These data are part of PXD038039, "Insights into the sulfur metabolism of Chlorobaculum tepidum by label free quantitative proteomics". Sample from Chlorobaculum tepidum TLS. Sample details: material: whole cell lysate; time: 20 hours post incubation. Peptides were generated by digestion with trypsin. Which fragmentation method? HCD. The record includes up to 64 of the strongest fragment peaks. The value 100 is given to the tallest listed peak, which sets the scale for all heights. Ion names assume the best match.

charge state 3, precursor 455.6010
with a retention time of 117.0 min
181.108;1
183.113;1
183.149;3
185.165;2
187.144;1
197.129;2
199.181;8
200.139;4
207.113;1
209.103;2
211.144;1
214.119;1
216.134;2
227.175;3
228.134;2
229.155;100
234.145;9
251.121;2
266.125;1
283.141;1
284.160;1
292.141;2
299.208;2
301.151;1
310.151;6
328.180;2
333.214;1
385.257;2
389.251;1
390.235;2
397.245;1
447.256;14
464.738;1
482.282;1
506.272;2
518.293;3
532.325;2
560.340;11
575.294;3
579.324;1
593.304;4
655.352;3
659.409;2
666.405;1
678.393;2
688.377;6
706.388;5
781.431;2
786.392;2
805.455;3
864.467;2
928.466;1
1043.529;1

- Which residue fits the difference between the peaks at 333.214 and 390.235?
  Observed 57.021, residue mass 57.021, matched to glycine (G).

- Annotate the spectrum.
  m/z 234.145: y2 +SK
m/z 333.214: y3 +V
m/z 390.235: y4 +G
m/z 447.256: y5 +G
m/z 560.340: y6 +L
m/z 659.409: y7 +V
m/z 310.151: b3 +ATH
m/z 506.272: b5 +PV
m/z 593.304: b6 +S
m/z 706.388: b7 +L
m/z 805.455: b8 +V
m/z 216.134: y2-H2O
m/z 292.141: b3-H2O
m/z 575.294: b6-H2O
m/z 688.377: b7-H2O
m/z 678.393: a7
m/z 214.119: int GGV
m/z 228.134: int LGG
m/z 284.160: int PVS
m/z 301.151: int GGVS
m/z 397.245: int PVSL

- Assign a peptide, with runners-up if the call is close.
  ATHPVSLVLGGVSK
Posterior probability: 0.99
Other contenders: none
Likely interfering peptide: HAIGTVMHELTR/3 at m/z 455.57, with b2 209.103, y3 389.251, y4 518.293, b6 579.324, y5 655.352, y6 786.392, y9 1043.529